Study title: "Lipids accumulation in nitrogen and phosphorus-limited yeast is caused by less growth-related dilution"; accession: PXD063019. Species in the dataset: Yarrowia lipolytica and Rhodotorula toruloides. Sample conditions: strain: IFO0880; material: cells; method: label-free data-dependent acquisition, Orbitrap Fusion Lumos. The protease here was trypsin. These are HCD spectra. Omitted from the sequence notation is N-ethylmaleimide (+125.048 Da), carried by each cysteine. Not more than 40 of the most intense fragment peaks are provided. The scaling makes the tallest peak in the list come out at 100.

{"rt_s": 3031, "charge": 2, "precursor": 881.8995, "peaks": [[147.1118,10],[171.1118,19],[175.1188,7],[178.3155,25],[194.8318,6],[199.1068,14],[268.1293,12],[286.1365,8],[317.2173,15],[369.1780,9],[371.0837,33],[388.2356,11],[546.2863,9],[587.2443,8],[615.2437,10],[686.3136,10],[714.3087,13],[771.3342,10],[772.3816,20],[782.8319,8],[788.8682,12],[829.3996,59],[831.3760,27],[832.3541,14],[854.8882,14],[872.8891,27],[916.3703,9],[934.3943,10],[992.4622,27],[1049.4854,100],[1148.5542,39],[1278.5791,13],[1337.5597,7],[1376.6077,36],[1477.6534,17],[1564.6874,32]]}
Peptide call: TPSTCVGYGPENDGLK
Probability correct: 99%
PTMs: only the fixed ones; Chemical formula: C75H115N19O28S; Precursor mass error: -2.0 ppm; Intensity explained: 77%; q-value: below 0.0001; Termini: one end was not made by the enzyme
Peak annotations:
147.1118	y(1)
317.2173	y(3)
546.2863	y(5)
772.3816	y(7)
829.3996	y(8)
992.4622	y(9)
1049.4854	y(10)
1148.5542	y(11)
1376.6077	y(12)
1477.6534	y(13)
1564.6874	y(14)
831.3760	y(15)^2
199.1068	b(2)
286.1365	b(3)
615.2437	b(5)
714.3087	b(6)
771.3342	b(7)
934.3943	b(8)
268.1293	b(3)-H2O
369.1780	b(4)-H2O
171.1118	a(2)
587.2443	a(5)
686.3136	a(6)
872.8891	p-H2O^2